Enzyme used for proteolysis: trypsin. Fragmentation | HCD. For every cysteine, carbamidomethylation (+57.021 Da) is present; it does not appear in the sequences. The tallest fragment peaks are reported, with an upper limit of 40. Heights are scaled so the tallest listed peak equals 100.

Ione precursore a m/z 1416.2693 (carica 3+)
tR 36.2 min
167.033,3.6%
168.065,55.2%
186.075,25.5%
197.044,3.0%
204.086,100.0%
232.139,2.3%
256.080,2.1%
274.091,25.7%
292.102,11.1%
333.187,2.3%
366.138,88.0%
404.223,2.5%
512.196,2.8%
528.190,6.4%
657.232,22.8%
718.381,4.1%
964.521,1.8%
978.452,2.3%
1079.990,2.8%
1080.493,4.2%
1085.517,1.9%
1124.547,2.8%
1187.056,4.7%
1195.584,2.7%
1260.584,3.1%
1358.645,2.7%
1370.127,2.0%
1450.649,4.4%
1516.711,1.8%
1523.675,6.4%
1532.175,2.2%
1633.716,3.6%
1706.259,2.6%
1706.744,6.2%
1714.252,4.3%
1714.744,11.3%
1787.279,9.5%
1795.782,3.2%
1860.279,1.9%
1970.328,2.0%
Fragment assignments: 232.139 is y2 +GR, 333.187 is y3 +T, 404.223 is y4 +A, 718.381 is y7 +SNL, 964.521 is y9 +FV, 1124.547 is y10 +C, 1195.584 is y11 +A, 1358.645 is y12 +Y, 1516.711 is y14 +GT, 978.452 is y18++, 168.065 is oxonium HexNAc-2H2O, 186.075 is oxonium HexNAc-H2O, 204.086 is oxonium HexNAc, 366.138 is oxonium HexHexNAc, 512.196 is oxonium HexHexNAcFuc, 528.190 is oxonium Hex2HexNAc, 1085.517 is Y0++, 1187.056 is Y1++, 1450.649 is Y4++
Sequence: ITPNNNGTYACFVSNLATGR plus an N-glycan near 2077 Da; its composition is open
Confidence: 90%
Measured neutral mass: 4245.786 Da